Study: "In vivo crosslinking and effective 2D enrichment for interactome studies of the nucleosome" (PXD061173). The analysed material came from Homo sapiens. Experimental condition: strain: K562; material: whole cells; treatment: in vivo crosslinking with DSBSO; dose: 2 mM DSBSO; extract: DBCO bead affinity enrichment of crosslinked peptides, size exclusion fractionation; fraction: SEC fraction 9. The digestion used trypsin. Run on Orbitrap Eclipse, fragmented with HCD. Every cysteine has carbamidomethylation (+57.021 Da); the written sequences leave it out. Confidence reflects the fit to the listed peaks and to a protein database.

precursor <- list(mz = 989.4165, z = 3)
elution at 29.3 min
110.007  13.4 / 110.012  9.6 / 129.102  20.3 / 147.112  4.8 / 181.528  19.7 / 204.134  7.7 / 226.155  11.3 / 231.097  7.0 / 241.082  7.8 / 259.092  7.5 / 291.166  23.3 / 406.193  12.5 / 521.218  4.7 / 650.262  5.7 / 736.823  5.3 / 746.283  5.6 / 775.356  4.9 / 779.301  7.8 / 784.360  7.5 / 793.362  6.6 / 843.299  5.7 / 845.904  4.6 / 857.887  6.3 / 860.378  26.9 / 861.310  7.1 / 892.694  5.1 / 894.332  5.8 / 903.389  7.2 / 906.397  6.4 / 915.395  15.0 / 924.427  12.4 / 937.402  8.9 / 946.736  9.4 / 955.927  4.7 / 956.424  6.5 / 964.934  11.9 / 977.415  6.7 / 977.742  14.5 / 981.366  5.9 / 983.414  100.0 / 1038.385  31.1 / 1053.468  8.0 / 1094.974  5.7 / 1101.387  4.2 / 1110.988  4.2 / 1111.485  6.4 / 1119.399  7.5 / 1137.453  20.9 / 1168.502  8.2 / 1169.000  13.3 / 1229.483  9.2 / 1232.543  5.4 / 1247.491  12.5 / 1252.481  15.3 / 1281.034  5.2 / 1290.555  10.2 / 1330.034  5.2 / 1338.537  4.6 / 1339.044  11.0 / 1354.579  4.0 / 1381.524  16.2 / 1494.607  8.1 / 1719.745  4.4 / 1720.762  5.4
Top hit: EEEDKDDEEKPKIEDVGSDEEDDSGK
Match probability: 99%
Runners-up: none
Mods: none; Chemical formula: C118H184N30O59; Monoisotopic mass: 2965.2320 Da; Error: -1.5 ppm; Matched intensity: 84%; From protein: Heat shock protein HSP 90-beta (HSP90AB1, P08238); Protein positions: 238-263; Taxon: Homo sapiens; Order not fixed by the main ion series: E3-D4, P11-K12
Labelled peaks:
147.112,y1
204.134,y2
291.166,y3
406.193,y4
521.218,y5
650.262,y6
779.301,y7
894.332,y8
981.366,y9
1038.385,y10
1137.453,y11
1252.481,y12
1381.524,y13
1494.607,y14
1719.745,y16
860.378,y16(2+)
924.427,y17(2+)
1053.468,y19(2+)
1110.988,y20(2+)
1168.502,y21(2+)
1232.543,y22(2+)
1354.579,y24(2+)
903.389,y24(3+)
259.092,b2
746.283,b6
861.310,b7
1119.399,b9
1247.491,b10
736.823,b12(2+)
793.362,b13(2+)
857.887,b14(2+)
915.395,b15(2+)
964.934,b16(2+)
1281.034,b22(2+)
1338.537,b23(2+)
129.102,y1-H2O
241.082,b2-H2O
843.299,b7-H2O
1101.387,b9-H2O
1229.483,b10-H2O
784.360,b13-H2O(2+)
906.397,b15-H2O(2+)
955.927,b16-H2O(2+)
956.424,b16-NH3(2+)
1330.034,b23-NH3(2+)
231.097,a2
983.414,p-H2O(3+)
226.155,internal KP
1111.485,y20(2+) isotope
1169.000,y21(2+) isotope
1339.044,b23(2+) isotope
1720.762,y16 isotope